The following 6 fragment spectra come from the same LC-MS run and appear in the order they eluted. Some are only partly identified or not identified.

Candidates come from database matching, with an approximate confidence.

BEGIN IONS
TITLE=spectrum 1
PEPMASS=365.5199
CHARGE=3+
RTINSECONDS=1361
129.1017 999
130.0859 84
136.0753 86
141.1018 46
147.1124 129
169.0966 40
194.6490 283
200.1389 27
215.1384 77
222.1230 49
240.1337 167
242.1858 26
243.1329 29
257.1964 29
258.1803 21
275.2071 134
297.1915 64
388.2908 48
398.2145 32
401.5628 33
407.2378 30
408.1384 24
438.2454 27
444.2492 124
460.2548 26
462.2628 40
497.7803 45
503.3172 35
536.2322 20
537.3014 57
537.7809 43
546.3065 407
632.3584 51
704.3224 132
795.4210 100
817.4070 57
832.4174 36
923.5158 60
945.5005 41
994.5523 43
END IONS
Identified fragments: no ion series assigned
Ranking: unassigned
Seems to contain ions of: LEKPAKYEDIKK, 4+, precursor 366.21. Ions: y1 147.1124, b2 243.1329, y2 275.2071, y3 388.2908, y4 503.3172, y5 632.3584, y6 795.4210, y7 923.5158, y8 994.5523

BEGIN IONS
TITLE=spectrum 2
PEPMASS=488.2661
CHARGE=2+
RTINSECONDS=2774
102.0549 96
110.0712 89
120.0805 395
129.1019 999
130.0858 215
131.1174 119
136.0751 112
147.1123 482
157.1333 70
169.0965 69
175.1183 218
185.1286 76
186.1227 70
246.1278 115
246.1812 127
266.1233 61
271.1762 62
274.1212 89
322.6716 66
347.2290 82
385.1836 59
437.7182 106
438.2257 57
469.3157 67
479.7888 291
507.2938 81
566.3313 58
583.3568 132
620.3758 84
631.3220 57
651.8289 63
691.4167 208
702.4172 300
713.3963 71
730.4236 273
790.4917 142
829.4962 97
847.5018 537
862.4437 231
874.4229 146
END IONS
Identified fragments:
y1-H2O 129.1019
y1-NH3 130.0858
y1 147.1123
a2 246.1278
b2 274.1212
y3 347.2290
y6 702.4172
y7 862.4437
Ranking:
* LC(cam)NQLSIK - favoured, 70%
Likely co-fragmented peptide: KGVAINFVK, 2+, precursor 488.30. Ions: b2 186.1227, y2 246.1812, b5 469.3157, y4 507.2938, b6 583.3568, y5 620.3758, y6 691.4167, b7 730.4236, b8 829.4962, y8 847.5018

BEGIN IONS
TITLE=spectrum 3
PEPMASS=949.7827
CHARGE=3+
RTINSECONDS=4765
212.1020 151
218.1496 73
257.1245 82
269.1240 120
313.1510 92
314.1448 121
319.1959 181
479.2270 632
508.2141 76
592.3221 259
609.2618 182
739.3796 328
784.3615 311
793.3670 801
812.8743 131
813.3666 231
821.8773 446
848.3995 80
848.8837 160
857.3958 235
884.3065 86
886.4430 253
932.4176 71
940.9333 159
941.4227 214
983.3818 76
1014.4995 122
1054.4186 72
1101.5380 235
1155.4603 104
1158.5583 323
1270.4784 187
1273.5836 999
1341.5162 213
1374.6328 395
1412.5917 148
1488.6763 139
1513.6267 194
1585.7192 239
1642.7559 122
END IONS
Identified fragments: no ion series assigned
Ranking: none found

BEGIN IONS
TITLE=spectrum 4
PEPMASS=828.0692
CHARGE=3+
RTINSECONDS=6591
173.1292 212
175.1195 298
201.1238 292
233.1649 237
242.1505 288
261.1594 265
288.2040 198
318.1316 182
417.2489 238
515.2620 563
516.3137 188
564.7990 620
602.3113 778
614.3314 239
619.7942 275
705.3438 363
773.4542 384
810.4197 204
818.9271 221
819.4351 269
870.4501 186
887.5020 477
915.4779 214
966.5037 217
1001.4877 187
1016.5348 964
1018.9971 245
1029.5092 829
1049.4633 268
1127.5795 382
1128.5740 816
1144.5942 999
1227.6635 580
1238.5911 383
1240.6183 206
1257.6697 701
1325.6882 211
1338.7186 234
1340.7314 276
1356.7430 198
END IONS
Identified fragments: no ion series assigned
Ranking: unknown

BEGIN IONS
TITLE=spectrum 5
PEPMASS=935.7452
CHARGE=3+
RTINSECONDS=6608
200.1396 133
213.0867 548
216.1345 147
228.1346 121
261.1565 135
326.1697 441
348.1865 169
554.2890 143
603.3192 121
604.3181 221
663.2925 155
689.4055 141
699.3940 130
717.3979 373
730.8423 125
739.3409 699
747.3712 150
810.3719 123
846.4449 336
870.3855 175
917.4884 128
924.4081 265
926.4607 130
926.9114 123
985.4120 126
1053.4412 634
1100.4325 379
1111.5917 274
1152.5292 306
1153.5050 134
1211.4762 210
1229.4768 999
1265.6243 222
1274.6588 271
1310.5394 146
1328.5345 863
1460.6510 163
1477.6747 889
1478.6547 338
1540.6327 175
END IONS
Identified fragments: no ion series assigned
Ranking: none found

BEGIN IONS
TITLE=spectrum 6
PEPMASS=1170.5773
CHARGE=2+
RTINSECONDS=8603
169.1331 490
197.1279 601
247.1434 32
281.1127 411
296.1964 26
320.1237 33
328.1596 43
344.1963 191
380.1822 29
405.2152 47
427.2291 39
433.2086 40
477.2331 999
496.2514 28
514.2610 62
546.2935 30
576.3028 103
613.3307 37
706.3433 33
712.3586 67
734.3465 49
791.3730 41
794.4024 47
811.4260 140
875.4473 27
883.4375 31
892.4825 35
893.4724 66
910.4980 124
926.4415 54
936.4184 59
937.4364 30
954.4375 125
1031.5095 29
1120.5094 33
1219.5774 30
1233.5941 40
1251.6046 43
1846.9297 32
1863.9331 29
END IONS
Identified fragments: no ion series assigned
Ranking: unassigned

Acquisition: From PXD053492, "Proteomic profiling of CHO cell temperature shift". Organism: Cricetulus griseus. Cells were lysed in RIPA buffer with sonication, then digested with trypsin by semi-automated SP3. Peptides were separated by nano C18 reversed-phase LC with a 150 min gradient and analysed by Orbitrap DDA (top 20 HCD) in positive mode. Experimental condition: strain: CHO-K1 (monoclonal antibody producing); material: cells; medium: SFM-II; treatment: temperature shift to 31 °C. The proteins had been digested by trypsin. Acquired on Orbitrap Eclipse with HCD.